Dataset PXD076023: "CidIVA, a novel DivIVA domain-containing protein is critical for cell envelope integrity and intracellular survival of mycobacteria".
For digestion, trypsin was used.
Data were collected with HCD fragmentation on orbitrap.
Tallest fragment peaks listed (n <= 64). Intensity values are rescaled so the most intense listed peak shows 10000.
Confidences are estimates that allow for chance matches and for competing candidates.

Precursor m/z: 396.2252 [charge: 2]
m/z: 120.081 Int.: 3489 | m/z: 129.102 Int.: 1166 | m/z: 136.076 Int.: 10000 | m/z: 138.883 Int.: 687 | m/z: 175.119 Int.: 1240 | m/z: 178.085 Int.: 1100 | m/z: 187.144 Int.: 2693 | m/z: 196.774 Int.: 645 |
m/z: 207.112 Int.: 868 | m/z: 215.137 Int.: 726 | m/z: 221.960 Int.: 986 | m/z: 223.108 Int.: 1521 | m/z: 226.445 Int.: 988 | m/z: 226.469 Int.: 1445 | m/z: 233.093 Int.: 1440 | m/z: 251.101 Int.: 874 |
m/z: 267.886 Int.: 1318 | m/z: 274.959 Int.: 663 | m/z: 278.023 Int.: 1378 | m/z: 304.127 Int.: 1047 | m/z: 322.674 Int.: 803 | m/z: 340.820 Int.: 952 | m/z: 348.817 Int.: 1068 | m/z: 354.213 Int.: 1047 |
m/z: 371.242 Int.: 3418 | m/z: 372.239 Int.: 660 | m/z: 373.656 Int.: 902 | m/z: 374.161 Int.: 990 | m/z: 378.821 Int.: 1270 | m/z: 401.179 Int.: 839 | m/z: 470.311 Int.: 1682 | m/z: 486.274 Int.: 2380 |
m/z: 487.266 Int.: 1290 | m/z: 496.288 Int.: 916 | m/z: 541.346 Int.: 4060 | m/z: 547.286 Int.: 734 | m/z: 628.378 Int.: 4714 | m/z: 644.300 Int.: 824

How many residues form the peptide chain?
Residues: 7.

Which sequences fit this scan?
1. YSAVPVR: secure, 99%

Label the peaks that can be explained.
m/z 136.076: Y immonium
m/z 175.119: y1+
m/z 223.108: a2+
m/z 233.093: b2-H2O+
m/z 251.101: b2+
m/z 304.127: b3-H2O+
m/z 354.213: y3-NH3+
m/z 371.242: y3+
m/z 470.311: y4+
m/z 541.346: y5+
m/z 628.378: y6+

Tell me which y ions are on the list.
y1, y3, y4, y5 and y6.

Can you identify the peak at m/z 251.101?
The ion at m/z 251.101 is b2+, corresponding to the first 2 residues (YS), charge 1+.

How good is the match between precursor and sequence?
The error is +2.7 ppm, given a calculated m/z of 396.2241.

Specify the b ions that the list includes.
b2.